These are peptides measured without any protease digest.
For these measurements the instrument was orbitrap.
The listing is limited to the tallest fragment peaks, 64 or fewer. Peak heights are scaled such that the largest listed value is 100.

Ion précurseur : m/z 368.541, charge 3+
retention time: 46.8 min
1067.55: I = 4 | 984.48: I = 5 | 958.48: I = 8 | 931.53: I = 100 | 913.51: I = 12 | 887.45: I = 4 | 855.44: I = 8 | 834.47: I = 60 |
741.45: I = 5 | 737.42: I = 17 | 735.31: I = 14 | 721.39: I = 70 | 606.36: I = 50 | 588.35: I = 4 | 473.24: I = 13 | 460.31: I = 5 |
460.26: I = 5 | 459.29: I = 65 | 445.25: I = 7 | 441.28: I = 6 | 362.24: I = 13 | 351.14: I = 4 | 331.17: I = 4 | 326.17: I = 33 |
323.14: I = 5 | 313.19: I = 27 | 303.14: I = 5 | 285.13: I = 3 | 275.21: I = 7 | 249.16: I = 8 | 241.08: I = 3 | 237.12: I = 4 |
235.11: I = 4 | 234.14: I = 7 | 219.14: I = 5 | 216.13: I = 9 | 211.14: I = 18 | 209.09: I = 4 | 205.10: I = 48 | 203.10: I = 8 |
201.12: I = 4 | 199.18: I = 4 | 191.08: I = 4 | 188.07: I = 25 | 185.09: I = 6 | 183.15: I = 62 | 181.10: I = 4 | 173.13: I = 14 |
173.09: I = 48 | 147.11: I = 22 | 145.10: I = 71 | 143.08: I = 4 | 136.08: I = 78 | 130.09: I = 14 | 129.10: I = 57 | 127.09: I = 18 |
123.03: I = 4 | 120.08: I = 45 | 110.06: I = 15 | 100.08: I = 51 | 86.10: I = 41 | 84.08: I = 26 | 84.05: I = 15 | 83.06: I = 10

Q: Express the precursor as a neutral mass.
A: Applying (m/z − 1.00728) × 3 yields 1102.601 Da.

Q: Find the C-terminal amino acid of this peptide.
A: K, that is, lysine.

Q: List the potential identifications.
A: ATPLDFPSKK
Confidence in the match: 99%
Close rivals: nothing close

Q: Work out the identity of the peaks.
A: imm K-NH3 = 84.08; imm L/I = 86.10; imm F = 120.08; y1-H2O = 129.10; y1-NH3 = 130.09; a2 = 145.10; y1 = 147.11; b2 = 173.09; int(PL-CO) = 183.15; int(PS) = 185.09; int(PL) = 211.14; int(SK) = 216.13; y2 = 275.21; int(PSK) = 313.19; int(PLD) = 326.17; y3 = 362.24; y4-H2O = 441.28; y4 = 459.29; int(FPSK) = 460.26; int(PLDF) = 473.24; y5-H2O = 588.35; y5 = 606.36; y6 = 721.39; y7 = 834.47; y8-H2O = 913.51; y8 = 931.53

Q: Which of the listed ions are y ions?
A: y1, y2, y3, y4, y5, y6, y7 and y8.

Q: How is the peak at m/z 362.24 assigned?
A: For m/z 362.24, the assignment is y3: the last 3 residues (SKK), charge 1+.

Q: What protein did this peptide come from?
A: Splicing factor 1 (SF1, Q15637), residues 7 to 16.